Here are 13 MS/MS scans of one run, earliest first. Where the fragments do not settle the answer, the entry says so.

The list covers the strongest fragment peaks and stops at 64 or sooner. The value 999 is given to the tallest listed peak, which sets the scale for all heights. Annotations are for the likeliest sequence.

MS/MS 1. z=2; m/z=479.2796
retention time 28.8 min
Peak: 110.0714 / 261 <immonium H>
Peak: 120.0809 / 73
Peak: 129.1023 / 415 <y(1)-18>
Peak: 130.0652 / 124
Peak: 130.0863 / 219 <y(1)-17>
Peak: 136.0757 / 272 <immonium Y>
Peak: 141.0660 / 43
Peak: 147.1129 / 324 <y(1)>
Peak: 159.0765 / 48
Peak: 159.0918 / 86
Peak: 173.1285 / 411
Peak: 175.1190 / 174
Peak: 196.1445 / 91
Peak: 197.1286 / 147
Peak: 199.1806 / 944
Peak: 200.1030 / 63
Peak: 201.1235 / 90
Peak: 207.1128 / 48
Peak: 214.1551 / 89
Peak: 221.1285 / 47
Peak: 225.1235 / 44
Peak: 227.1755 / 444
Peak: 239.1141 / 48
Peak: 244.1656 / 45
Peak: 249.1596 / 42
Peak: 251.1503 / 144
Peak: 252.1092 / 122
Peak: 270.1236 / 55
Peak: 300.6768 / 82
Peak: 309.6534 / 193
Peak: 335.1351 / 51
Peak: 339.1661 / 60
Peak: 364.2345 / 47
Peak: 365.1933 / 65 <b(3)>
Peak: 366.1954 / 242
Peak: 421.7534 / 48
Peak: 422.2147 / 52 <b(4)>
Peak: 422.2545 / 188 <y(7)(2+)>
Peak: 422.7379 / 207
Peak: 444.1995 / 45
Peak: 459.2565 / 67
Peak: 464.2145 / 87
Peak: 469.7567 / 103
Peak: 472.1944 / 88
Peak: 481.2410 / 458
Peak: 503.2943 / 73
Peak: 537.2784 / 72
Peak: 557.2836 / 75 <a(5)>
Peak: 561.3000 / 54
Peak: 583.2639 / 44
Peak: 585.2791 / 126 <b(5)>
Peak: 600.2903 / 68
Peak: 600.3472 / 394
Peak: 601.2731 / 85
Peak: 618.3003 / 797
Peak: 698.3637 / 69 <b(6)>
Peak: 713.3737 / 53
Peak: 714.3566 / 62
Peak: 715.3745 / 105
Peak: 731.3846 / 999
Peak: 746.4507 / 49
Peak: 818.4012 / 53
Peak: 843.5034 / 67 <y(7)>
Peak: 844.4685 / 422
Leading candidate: NLHGYLLK (prob. 80%) / something else (prob. 20%)

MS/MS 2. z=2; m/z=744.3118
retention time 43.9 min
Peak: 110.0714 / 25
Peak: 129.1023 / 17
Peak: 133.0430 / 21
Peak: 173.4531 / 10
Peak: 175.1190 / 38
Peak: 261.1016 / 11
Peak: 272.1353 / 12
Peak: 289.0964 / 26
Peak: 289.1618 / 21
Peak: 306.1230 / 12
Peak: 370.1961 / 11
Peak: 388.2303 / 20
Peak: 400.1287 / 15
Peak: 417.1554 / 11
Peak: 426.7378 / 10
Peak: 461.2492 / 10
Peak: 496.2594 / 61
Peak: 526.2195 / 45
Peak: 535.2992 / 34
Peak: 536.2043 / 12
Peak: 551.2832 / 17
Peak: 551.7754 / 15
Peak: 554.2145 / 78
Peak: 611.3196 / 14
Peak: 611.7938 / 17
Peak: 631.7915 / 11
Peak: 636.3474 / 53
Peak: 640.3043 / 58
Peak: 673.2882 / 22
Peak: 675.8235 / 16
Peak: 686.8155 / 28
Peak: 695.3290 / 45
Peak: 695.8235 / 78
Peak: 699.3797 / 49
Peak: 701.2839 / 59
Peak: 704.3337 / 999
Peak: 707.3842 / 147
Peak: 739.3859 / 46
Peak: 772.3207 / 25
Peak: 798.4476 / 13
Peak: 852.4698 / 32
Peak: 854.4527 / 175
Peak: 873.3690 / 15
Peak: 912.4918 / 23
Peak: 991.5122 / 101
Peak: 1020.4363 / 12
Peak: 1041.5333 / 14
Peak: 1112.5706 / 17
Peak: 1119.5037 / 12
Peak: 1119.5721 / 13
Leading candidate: no reliable match

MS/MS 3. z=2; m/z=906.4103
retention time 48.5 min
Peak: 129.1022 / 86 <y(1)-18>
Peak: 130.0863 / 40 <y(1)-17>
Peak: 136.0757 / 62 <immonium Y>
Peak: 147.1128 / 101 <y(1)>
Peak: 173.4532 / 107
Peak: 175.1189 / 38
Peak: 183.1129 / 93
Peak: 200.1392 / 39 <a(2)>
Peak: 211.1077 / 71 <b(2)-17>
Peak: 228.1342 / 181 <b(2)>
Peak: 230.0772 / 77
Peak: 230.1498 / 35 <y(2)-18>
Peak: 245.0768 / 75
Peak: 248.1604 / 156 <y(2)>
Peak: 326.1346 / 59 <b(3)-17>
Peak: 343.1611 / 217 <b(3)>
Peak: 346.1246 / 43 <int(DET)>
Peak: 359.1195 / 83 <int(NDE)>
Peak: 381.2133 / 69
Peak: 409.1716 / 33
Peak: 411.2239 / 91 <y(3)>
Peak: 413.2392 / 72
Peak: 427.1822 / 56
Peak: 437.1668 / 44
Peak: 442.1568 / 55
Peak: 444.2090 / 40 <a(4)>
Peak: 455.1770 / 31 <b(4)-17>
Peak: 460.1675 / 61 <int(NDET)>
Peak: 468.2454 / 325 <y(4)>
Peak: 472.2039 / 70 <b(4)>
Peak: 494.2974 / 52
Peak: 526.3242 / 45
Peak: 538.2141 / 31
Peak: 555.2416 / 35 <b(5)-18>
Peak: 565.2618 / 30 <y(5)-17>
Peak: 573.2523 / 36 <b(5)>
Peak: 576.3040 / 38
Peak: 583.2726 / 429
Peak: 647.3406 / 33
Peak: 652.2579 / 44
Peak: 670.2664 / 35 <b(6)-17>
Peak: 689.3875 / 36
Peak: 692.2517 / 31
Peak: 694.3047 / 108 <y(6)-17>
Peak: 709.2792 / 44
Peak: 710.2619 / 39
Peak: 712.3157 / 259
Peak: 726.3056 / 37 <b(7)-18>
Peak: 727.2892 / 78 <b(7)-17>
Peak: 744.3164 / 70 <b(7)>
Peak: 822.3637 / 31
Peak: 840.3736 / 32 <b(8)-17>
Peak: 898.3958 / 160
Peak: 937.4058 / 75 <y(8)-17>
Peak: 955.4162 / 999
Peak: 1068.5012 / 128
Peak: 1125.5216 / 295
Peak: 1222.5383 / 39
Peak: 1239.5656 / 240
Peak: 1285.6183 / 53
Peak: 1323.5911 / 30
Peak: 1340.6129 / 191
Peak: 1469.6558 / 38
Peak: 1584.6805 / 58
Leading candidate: LNDETNGIGWENGYTK with an M+1 precursor (prob. 90%)
Modified residues: none | Matched intensity: 36%

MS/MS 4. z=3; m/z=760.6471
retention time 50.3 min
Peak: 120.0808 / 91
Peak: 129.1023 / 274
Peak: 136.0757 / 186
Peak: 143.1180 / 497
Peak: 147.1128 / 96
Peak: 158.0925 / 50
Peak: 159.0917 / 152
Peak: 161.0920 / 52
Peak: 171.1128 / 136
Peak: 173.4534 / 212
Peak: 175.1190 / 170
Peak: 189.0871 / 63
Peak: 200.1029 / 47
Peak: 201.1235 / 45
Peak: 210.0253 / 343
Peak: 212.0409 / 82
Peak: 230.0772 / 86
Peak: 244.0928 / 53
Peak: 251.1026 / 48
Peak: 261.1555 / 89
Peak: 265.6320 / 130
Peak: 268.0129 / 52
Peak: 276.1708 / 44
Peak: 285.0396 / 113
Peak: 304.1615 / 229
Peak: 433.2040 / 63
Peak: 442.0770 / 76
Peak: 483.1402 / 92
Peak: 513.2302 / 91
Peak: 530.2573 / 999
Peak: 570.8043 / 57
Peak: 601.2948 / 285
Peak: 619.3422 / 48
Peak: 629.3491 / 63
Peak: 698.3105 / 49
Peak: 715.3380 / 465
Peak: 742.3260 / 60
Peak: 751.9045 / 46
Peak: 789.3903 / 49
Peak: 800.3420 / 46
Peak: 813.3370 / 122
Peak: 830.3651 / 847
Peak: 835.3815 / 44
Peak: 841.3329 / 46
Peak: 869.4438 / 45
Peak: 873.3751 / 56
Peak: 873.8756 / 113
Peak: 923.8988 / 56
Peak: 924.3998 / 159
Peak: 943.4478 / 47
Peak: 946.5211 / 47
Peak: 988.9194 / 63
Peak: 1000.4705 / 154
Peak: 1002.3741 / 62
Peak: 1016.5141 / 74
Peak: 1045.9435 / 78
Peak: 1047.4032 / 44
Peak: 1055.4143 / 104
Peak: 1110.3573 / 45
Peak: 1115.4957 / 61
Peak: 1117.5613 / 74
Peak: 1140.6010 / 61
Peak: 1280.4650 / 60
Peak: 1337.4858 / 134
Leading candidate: not identified

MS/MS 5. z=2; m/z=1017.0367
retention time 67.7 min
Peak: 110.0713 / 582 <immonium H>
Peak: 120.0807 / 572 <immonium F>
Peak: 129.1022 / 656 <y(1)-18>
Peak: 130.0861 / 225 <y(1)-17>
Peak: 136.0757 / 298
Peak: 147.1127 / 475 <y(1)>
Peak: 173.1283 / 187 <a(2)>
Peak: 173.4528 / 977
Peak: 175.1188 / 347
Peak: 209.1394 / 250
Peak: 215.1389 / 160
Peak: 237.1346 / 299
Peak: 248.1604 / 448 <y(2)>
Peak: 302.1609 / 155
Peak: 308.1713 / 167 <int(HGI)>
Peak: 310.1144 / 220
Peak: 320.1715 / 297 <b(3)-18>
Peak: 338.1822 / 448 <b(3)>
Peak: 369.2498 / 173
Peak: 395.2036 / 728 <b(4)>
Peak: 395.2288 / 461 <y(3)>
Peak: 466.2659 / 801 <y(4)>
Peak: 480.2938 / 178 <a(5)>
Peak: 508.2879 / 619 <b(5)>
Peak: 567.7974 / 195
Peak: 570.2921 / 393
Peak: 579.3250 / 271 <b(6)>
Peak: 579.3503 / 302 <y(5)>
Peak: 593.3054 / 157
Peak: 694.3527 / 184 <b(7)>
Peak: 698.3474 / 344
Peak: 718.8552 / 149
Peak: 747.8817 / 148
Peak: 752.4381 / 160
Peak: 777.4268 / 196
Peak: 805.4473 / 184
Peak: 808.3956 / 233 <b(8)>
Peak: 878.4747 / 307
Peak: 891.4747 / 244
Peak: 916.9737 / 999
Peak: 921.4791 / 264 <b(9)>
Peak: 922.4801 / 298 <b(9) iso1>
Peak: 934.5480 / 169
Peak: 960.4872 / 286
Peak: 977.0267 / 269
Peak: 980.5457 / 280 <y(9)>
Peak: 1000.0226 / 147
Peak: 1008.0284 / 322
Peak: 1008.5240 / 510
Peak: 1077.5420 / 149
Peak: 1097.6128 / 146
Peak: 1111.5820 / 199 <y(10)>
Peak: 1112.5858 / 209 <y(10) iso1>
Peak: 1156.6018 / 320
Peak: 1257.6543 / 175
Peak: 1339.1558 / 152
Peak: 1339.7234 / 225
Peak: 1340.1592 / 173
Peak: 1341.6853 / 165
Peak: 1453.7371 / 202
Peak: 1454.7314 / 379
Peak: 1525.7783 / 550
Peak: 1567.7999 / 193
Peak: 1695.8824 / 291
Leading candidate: LSHGIADNLMTQTAIAFTK with an M+1 precursor (prob. 90%)
Modified residues: none | Matched intensity: 45%

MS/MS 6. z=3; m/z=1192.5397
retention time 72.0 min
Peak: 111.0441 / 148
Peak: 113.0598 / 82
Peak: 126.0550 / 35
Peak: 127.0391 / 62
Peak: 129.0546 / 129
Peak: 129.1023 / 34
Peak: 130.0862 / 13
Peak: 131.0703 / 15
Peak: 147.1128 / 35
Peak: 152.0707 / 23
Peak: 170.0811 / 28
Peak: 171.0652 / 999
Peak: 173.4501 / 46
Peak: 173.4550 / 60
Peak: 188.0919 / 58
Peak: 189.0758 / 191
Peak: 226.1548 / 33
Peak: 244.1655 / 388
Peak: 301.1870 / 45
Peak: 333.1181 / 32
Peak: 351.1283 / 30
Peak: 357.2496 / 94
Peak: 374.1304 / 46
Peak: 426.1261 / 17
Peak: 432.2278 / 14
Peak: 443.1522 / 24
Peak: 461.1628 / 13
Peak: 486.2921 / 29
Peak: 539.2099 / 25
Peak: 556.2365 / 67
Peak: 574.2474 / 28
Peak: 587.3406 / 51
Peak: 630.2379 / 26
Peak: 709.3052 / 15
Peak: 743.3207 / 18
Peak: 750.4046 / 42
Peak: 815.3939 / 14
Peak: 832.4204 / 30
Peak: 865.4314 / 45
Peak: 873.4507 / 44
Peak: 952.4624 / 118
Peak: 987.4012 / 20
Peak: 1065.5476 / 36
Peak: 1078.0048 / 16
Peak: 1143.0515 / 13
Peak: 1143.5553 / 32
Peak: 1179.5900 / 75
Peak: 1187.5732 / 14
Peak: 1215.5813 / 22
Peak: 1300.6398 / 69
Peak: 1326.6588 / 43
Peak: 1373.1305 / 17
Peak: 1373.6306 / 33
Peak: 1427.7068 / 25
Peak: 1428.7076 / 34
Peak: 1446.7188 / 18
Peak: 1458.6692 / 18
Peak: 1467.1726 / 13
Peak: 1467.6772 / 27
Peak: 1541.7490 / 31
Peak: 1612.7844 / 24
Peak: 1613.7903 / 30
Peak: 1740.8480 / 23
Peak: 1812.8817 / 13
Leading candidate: unidentified

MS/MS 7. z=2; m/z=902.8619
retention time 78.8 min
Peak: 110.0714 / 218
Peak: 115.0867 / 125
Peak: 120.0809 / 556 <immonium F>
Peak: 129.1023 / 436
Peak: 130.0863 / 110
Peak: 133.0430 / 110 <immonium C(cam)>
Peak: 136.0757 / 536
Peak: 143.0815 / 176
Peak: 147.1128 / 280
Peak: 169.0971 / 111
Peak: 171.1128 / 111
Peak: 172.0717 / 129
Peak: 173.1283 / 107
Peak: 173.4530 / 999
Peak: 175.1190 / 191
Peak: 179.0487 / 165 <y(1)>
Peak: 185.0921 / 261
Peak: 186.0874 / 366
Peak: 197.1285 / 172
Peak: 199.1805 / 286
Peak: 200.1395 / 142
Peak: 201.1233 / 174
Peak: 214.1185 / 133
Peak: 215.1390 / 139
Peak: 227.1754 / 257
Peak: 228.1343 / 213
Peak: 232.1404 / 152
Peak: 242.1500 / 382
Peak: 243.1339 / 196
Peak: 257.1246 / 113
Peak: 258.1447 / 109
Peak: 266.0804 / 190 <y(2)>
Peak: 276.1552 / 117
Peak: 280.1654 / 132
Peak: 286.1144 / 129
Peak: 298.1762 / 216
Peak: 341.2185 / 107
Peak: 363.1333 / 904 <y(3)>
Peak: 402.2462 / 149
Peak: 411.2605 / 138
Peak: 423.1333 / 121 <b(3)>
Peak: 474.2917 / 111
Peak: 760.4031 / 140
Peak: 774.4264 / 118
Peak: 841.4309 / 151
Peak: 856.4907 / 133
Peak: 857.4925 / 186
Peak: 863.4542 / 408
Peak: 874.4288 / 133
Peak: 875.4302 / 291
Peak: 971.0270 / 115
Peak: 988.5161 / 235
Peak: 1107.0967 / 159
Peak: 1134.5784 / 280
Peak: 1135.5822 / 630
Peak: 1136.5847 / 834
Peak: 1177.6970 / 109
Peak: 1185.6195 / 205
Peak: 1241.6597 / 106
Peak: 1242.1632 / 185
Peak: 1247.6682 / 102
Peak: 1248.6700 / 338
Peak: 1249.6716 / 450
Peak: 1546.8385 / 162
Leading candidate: DFC(cam)IEFASDSGNVPSC(cam) (prob. 50%) / something else (prob. 50%)

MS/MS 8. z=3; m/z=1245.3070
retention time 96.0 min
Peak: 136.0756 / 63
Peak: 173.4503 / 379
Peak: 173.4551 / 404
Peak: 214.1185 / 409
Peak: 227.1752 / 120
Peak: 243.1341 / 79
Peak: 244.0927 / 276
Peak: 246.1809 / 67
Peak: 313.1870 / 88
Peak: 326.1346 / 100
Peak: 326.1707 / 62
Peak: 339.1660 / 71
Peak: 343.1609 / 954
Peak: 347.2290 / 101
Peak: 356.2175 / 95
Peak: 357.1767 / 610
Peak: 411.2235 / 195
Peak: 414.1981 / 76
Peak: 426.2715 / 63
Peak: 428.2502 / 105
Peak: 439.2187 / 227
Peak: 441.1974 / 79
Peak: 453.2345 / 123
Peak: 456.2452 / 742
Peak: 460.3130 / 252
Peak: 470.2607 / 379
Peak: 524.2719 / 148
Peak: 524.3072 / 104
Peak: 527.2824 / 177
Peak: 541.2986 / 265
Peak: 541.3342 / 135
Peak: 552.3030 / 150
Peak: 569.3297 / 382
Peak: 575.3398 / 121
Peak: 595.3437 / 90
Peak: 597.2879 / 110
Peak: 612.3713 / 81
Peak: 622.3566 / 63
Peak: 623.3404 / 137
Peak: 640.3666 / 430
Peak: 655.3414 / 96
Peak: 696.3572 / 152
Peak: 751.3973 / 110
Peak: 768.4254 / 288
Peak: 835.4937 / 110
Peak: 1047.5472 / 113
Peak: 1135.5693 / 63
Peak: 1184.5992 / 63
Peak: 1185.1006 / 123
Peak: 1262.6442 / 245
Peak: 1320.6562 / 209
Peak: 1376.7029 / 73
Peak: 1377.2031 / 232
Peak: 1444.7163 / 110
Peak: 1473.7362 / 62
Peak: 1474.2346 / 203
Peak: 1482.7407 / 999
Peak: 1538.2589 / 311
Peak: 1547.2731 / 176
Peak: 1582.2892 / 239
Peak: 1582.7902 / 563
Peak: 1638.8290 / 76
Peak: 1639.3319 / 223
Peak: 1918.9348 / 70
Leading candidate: none found

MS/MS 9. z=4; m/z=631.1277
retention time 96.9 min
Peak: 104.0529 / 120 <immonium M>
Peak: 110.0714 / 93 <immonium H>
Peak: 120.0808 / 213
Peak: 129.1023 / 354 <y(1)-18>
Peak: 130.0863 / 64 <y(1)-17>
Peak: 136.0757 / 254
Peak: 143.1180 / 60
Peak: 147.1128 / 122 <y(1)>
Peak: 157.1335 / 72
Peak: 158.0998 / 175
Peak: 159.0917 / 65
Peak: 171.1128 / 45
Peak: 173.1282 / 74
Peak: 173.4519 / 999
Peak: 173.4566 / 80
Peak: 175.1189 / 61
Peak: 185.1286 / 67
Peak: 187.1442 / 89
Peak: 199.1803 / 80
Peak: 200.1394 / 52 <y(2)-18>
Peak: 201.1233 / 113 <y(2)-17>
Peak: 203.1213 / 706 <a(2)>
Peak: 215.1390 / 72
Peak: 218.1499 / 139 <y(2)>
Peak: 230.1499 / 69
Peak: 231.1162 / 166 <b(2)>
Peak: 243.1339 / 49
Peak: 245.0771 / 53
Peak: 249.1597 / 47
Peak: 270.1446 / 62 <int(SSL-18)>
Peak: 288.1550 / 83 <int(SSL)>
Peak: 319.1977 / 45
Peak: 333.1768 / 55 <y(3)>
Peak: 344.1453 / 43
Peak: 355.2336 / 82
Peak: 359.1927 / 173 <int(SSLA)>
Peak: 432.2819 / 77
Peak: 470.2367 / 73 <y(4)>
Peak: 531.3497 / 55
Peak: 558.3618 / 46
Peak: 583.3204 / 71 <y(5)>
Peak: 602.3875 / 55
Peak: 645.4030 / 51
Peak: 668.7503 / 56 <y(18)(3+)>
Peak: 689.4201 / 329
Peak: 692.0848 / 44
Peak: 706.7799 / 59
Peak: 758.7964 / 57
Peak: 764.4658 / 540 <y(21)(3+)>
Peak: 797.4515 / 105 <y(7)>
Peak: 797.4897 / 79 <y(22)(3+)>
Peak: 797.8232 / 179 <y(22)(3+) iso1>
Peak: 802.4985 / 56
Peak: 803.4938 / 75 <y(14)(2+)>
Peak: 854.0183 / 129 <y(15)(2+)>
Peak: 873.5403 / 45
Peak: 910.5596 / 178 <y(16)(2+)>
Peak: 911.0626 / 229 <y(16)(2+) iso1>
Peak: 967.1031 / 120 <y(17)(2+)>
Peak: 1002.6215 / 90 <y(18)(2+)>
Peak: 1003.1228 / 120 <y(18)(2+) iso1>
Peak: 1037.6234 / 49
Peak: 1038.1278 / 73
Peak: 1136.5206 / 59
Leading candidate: MVSSLAILTKRVLQAITLLHDAK (prob. 99%)
Modified residues: none | Matched intensity: 53% | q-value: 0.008 | Organism: Sulfurospirillum multivorans

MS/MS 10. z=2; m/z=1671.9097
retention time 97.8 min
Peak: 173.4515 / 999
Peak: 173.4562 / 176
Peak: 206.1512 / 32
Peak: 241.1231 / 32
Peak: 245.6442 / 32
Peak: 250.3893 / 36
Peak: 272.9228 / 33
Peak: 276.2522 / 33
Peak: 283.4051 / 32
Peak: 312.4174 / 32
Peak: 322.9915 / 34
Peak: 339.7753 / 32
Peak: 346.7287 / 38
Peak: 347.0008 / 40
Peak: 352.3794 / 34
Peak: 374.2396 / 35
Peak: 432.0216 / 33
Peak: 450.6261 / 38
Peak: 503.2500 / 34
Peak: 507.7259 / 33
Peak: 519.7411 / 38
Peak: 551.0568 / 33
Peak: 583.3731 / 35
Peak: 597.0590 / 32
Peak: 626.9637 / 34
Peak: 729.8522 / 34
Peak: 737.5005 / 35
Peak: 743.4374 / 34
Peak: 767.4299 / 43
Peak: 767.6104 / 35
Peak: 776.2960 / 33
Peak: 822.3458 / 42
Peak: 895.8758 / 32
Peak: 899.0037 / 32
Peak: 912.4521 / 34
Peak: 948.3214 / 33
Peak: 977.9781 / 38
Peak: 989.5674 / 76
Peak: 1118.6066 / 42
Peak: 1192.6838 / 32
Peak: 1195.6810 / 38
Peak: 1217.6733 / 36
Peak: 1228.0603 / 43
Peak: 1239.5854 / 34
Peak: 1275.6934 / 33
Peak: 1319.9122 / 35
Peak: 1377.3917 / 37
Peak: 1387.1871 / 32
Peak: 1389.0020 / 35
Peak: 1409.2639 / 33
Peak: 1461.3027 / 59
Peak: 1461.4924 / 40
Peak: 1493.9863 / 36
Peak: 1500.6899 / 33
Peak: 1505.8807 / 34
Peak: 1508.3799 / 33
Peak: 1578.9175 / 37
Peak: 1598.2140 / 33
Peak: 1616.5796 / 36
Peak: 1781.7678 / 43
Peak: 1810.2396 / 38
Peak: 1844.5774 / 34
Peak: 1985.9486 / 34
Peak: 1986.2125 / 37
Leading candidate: unassigned

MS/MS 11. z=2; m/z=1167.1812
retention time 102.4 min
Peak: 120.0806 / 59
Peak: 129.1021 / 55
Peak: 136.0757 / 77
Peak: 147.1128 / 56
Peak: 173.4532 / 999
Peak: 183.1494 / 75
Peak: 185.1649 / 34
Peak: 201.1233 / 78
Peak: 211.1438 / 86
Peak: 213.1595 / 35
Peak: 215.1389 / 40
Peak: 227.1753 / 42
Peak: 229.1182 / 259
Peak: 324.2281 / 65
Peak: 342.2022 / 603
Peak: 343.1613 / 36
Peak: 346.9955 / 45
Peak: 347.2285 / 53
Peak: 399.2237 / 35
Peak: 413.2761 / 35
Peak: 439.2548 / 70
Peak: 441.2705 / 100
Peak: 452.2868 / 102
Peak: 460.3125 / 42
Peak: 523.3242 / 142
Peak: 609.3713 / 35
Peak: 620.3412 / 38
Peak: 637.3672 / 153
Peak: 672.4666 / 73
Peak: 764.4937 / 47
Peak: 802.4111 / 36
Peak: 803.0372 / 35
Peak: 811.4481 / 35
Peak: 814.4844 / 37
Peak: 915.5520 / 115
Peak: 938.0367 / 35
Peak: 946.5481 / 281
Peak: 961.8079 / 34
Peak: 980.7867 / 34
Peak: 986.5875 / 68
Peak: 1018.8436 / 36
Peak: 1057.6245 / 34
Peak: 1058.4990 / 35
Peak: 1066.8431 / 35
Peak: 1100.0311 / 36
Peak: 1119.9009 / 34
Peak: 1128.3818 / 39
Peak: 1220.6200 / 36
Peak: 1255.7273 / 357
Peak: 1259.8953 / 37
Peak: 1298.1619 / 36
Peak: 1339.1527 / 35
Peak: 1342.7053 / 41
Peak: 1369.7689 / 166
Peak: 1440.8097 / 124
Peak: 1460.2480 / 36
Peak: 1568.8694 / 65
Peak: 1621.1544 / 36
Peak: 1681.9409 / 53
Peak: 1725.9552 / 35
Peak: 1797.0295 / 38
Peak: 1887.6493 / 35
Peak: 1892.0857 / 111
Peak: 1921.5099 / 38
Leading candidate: unassigned

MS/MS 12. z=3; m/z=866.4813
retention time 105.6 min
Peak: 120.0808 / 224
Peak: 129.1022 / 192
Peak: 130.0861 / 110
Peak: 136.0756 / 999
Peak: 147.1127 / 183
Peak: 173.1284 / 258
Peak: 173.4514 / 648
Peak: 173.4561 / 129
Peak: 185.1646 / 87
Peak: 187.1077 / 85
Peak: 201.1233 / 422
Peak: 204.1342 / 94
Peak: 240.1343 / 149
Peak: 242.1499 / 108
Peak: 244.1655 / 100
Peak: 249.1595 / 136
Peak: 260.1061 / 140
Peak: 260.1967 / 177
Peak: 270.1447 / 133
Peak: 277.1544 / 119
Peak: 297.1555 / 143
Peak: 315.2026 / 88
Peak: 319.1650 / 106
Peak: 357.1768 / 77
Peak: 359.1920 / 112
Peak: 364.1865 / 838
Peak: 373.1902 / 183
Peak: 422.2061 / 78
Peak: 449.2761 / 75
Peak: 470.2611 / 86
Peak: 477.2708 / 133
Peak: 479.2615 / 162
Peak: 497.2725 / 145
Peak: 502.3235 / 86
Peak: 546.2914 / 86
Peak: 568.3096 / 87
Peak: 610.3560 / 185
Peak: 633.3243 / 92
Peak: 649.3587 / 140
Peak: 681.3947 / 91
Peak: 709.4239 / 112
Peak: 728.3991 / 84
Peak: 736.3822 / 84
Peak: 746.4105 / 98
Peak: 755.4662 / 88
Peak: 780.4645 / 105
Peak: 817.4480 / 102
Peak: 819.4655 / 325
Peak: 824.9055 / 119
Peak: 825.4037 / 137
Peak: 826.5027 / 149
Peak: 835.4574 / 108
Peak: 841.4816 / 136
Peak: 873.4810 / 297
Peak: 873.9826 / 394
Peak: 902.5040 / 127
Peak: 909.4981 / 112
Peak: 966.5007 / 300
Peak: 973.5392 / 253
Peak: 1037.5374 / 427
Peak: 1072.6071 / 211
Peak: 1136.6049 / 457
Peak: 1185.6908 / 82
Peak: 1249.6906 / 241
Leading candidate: no reliable match

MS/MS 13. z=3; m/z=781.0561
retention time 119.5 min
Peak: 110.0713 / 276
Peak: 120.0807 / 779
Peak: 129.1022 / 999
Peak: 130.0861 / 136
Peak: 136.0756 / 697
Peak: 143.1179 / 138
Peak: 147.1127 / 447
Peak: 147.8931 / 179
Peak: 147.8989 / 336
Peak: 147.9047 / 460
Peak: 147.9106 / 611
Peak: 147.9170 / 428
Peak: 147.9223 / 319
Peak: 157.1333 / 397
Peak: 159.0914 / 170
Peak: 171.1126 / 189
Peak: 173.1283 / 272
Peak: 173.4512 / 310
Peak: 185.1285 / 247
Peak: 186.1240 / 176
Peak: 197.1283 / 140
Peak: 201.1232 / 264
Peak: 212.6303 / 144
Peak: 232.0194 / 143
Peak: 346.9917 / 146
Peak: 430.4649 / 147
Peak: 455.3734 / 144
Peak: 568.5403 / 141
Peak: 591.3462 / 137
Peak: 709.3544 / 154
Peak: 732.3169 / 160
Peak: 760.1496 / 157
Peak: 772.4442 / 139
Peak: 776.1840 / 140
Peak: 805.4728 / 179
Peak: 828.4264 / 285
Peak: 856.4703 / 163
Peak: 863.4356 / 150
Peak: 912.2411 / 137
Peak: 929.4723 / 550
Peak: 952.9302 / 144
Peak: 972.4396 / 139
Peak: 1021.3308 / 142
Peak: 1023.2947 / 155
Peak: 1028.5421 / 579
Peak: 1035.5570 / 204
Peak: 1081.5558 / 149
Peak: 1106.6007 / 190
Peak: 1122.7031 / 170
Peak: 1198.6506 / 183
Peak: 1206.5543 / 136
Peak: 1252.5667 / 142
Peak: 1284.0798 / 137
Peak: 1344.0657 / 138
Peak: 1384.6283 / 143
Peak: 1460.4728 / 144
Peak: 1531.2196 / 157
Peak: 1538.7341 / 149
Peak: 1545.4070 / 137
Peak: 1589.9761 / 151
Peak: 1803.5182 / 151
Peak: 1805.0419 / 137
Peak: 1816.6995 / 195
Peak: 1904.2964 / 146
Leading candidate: unassigned

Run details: The study covers Sulfurospirillum multivorans and Sulfurospirillum cavolei NBRC 109482. Digest: trypsin. Acquired on Orbitrap Fusion with HCD.